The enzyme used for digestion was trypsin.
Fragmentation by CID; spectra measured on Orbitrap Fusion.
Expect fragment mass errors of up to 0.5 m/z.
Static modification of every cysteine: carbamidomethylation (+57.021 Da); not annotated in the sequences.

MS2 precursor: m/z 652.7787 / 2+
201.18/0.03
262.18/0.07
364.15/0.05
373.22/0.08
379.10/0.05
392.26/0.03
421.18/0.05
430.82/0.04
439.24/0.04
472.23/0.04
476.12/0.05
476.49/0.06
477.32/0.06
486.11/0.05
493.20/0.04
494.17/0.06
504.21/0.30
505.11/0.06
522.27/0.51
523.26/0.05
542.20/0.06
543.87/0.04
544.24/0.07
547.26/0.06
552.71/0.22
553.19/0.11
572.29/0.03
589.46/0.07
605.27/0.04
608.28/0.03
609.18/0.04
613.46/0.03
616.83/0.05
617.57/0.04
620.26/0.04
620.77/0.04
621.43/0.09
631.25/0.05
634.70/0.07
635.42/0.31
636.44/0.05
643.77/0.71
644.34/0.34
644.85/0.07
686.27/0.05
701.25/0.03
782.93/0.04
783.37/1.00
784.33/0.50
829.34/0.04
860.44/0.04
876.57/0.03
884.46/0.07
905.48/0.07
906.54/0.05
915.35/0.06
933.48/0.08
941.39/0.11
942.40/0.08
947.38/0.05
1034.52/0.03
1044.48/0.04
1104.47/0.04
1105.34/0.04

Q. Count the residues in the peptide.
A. It contains 12 residues.

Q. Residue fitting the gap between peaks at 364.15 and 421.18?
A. They sit 57.03 apart, and that matches glycine (G) (residue mass 57.02).

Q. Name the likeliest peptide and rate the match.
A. AEYGTPGSYGM[Oxidation]R (confident, 99%)

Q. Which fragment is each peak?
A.
mz,ion
379.10,y3 +GM[Oxidation]R
542.20,y4 +Y
686.27,y6 +GS
783.37,y7 +P
884.46,y8 +T
941.39,y9 +G
1104.47,y10 +Y
552.71,y10^2
201.18,b2 +AE
364.15,b3 +Y
421.18,b4 +G
522.27,b5 +T
504.21,b5-18
494.17,a5
643.77,precursor-18^2
505.11,b5-18 isotope
523.26,b5 isotope
784.33,y7 isotope
942.40,y9 isotope
1105.34,y10 isotope

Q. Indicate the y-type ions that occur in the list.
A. y3, y4, y6, y7, y8, y9 and y10.

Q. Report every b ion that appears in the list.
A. b2, b3, b4 and b5.

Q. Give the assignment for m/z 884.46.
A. Peak m/z 884.46 -> y8: the last 8 residues (TPGSYGMR), charge 1+.

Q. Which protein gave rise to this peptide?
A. NADH dehydrogenase [ubiquinone] 1 alpha subcomplex subunit 7 (AB1Y20_020579, A0AB34JUZ7), residues 119 to 130.